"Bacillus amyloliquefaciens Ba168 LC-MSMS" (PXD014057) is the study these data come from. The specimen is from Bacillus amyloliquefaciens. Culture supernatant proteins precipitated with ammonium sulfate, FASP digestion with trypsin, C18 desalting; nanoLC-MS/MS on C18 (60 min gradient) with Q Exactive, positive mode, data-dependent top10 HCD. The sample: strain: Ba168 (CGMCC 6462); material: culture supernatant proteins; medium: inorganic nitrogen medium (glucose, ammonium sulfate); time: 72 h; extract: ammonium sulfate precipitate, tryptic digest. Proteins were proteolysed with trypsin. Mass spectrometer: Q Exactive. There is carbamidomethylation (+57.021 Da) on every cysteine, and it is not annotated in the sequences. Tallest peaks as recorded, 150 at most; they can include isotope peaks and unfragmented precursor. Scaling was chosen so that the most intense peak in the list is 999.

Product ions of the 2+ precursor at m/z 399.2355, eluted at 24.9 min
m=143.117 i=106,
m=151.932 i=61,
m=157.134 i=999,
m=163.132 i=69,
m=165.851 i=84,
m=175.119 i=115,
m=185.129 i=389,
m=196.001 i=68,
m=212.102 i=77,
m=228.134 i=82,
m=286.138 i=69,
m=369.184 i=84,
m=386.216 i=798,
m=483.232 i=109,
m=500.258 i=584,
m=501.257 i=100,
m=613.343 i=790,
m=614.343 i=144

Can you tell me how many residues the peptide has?
Residue count: 7.

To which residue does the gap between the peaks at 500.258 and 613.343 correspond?
The spacing comes out at 113.085. That corresponds to leucine or isoleucine (L/I), residue mass 113.084.

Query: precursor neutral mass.
It comes to 796.456 Da, via (m/z − 1.00728) × 2.

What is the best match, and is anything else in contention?
- ALLNPNR [95%]

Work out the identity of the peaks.
157.134 -> a(2); 175.119 -> y(1); 185.129 -> b(2); 212.102 -> internal NP; 228.134 -> internal LN; 369.184 -> y(3)-NH3; 386.216 -> y(3); 483.232 -> y(4)-NH3; 500.258 -> y(4); 501.257 -> y(4) 13C; 613.343 -> y(5); 614.343 -> y(5) 13C

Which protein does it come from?
Indole-3-glycerol phosphate synthase (trpC, A0AAP4DGP8), residues 32 to 38.

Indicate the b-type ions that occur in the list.
b2.

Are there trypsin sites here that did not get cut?
No missed sites.